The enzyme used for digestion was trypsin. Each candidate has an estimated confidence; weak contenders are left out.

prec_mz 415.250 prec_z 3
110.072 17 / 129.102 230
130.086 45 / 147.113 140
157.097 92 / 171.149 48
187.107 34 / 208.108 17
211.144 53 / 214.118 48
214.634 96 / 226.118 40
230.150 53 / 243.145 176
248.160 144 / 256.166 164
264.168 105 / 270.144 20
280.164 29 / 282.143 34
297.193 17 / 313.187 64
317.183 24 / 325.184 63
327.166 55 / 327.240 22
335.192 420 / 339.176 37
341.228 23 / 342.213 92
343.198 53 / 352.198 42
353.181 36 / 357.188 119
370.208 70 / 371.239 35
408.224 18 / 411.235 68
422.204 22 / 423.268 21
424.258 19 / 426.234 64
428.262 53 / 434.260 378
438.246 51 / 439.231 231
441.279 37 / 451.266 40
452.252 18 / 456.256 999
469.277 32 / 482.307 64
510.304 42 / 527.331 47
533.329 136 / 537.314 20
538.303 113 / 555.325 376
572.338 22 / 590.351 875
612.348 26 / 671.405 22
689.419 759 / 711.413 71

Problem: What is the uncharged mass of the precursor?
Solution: 1242.728 Da, obtained as 3 × (m/z − 1.00728).

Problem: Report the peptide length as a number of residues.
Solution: The peptide has 12 residues.

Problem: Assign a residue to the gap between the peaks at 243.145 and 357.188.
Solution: The residue mass of asparagine (N) is 114.043, which matches the gap of 114.043.

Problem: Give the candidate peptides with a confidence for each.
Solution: NKNVVVGVVSTK
Match confidence: confident

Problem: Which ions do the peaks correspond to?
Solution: 129.102 y1-H2O | 130.086 y1-NH3 | 147.113 y1 | 157.097 internal-VG | 187.107 internal-VS | 214.118 internal-NV | 226.118 b2-NH3 | 230.150 y2-H2O | 243.145 b2 | 248.160 y2 | 256.166 internal-VVG | 313.187 internal-NVV | 317.183 y3-H2O | 335.192 y3 | 339.176 b3-H2O | 342.213 internal-KNV | 343.198 internal-GVVS | 357.188 b3 | 428.262 a4 | 434.260 y4 | 438.246 b4-H2O | 439.231 b4-NH3 | 441.279 internal-KNVV | 456.256 b4 | 527.331 a5 | 533.329 y5 | 537.314 b5-H2O | 538.303 b5-NH3 | 555.325 b5 | 572.338 y6-H2O | 590.351 y6 | 671.405 y7-H2O | 689.419 y7 | 711.413 b7

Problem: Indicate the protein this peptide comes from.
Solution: Cobalamin-independent methionine synthase MetE C-terminal/archaeal domain-containing protein (SMACR_00024, A0A8S8ZJT1), residues 314 to 325.